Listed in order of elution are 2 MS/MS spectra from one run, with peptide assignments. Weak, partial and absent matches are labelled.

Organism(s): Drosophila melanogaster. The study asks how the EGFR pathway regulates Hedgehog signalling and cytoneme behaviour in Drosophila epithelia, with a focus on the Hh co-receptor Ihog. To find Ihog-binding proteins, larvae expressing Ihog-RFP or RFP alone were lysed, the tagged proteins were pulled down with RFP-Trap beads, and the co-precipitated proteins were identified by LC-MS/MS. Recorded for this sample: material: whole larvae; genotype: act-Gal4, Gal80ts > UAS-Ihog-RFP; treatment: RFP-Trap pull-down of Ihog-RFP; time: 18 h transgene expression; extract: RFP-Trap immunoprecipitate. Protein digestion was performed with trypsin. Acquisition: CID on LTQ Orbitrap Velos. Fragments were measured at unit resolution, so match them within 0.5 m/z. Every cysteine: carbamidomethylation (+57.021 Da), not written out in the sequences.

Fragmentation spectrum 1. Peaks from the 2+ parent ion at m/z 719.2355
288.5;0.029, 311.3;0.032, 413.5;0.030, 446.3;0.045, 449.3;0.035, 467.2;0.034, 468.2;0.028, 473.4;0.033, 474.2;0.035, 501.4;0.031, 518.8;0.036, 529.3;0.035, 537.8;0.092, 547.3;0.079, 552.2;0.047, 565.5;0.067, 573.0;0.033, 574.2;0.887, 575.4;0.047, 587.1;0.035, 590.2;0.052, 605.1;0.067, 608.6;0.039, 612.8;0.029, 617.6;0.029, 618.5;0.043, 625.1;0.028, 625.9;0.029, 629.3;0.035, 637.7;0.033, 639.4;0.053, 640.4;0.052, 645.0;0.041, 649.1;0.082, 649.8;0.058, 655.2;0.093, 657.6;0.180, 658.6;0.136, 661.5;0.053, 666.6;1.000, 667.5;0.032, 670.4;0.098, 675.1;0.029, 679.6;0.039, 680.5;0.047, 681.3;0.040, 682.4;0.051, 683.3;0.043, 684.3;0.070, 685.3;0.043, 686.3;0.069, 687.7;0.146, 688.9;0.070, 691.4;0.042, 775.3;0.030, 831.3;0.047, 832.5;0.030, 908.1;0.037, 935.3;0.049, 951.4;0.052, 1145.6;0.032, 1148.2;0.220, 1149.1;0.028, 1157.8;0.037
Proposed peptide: unknown
Precursor neutral mass: 1436.456 Da

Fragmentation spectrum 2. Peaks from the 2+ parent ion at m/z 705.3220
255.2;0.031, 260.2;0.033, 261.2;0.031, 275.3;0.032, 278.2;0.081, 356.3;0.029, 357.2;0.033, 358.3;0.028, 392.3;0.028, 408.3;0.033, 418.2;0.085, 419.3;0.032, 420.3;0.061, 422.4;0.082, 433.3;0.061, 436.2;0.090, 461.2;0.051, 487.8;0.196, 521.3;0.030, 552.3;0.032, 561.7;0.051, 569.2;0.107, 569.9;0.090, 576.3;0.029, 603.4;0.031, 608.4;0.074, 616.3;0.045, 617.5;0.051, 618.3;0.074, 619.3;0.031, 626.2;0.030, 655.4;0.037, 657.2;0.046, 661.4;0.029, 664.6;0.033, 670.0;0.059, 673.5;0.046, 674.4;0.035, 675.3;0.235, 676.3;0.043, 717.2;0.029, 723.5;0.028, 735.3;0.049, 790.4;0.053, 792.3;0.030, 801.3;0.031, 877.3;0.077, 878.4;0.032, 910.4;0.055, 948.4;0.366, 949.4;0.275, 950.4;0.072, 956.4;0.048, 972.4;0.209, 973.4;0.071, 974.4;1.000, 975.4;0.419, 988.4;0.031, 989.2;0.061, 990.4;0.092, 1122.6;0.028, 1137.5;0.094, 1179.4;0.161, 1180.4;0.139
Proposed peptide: unassigned
Precursor neutral mass: 1408.629 Da